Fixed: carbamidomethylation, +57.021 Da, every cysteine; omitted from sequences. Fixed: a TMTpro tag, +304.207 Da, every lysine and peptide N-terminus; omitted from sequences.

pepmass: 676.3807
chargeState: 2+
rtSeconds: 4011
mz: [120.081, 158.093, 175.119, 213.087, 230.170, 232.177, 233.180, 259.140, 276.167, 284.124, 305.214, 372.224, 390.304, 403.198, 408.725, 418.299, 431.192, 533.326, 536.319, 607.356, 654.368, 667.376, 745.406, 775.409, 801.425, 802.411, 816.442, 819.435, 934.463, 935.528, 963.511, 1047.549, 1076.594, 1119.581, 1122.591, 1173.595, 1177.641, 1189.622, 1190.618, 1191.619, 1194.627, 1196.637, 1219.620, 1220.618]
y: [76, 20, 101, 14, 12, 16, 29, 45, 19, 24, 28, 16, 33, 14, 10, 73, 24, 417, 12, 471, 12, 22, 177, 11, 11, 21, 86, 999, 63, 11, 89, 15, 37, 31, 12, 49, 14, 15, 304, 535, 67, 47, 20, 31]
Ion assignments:
175.12 → y1 +R
276.17 → y2 +T
536.32 → y4 +FI
607.36 → y5 +A
819.44 → y7 +PD
934.46 → y8 +D
418.30 → b1 +I
533.33 → b2 +D
745.41 → b4 +PD
816.44 → b5 +A
963.51 → b6 +F
1076.59 → b7 +I
1177.64 → b8 +T
158.09 → y1-NH3
259.14 → y2-NH3
372.22 → y3-NH3
801.43 → y7-H2O
802.41 → y7-NH3
390.30 → a1
667.38 → p-H2O 2+
213.09 → internal DP
284.12 → internal PDA
431.19 → internal PDAF
120.08 → immonium F
305.21 → tag ion
Likeliest peptide: IDPDAFITR - confident, 99%
PTMs: only the fixed ones
Chemical formula: C55[13C]7H99N13[15N]2O18
Monoisotopic mass: 1350.7468 Da
Error: +0.0 ppm
Bond coverage: 7 of 8
Taxon: Mus musculus
Precursor neutral mass: 1350.747 Da

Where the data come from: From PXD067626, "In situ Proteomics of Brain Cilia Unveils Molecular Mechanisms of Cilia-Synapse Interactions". The sample material stems from Mus musculus. Conditions of this sample: extract: streptavidin-enriched biotinylated proteins; fraction: fraction 5. The peptides come from proteins digested with trypsin. Tandem mass spectra were obtained by HCD.